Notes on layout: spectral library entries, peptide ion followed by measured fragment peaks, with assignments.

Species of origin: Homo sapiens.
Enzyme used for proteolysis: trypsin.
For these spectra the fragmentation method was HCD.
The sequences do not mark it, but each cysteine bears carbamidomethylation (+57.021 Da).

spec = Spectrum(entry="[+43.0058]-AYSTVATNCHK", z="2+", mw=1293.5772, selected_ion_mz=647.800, mass_to_charge=np.array([1180.550,1017.486,999.476,964.438,930.454,912.443,829.405,812.385,811.395,730.335,713.312,712.325,683.298,659.297,642.268,641.287,602.239,584.228,558.249,556.233,547.255,541.221,513.191,509.246,485.196,482.722,465.730,456.725,448.186,444.205,430.174,426.194,415.205,405.179,387.169,365.671,365.148,347.137,337.153,334.142,322.142,316.131,304.164,304.131,298.099,284.173,278.115,270.146,266.163,251.104,250.120,235.109,233.093,223.109,207.114,201.124,189.088,173.129,171.077,161.093,147.114,136.077,115.051,110.072]), abundance=np.array([2,21,3,4,18,3,25,2,3,52,3,8,2,22,2,2,3,4,10,4,5,2,2,3,2,2,2,2,14,10,20,2,3,3,3,3,5,19,2,7,2,5,2,5,3,15,32,5,6,3,2,7,4,4,13,2,3,5,4,2,3,100,7,5]), label=["y10","y9","y9-H2O","","y8","y8-H2O","y7","y7-NH3","y7-H2O","y6","y6-NH3","y6-H2O","","y5","y5-NH3","y5-H2O","","","y4","","b5-H2O","y4-NH3","int TNCH","y9++","","","y8++","y8-H2O++","b4-H2O","y3","","y3-H2O","y7++","","","y6++","b3","b3-H2O","a3","","","","","","int CH","y2","b2","","y2-H2O","int YS","a2","","int YS-H2O","int YS-CO","","int TV","int ST","int TV-CO","int ST-H2O","int ST-CO","y1","imm Y","b1","imm H"])
Assignment confidence: very strong

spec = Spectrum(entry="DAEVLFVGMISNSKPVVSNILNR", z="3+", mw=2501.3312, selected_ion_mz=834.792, mass_to_charge=np.array([1428.838,1427.798,1226.728,1139.699,1094.621,1094.133,1044.594,1011.605,1009.548,1008.559,988.553,988.057,915.016,914.520,864.984,836.990,836.478,815.474,784.269,779.962,770.948,757.259,755.242,753.227,727.214,716.408,714.417,713.191,699.178,687.173,685.160,675.342,673.162,671.148,657.132,643.115,596.305,561.303,532.272,528.270,476.208,448.175,434.163,429.203,420.144,415.186,392.111,387.189,354.987,316.116,300.157,261.162,250.990,229.120,201.126,187.073,177.114,175.120,159.078,133.087,131.071,129.104,120.082,117.092]), abundance=np.array([4,5,4,4,5,2,11,38,4,7,28,17,13,11,24,5,9,4,100,5,5,15,74,5,6,6,4,10,13,3,12,5,4,9,5,5,3,3,26,7,2,4,2,2,2,17,2,3,4,37,4,4,4,2,2,17,12,4,10,25,4,7,3,7]), label=["","y13","y11","y10","","y20++","y19++","y9","","","y18++ 13C","y18++","y17++ 13C","y17++","y16++","","y15++","y7","","","y14++","","","","","y6","y13++","","","","","b6","","","","","","","","b5","","","","","","b4","","a4","","b3","int AEV","","","","","b2","","y1","a2","","","","imm F",""])
Assignment confidence: very strong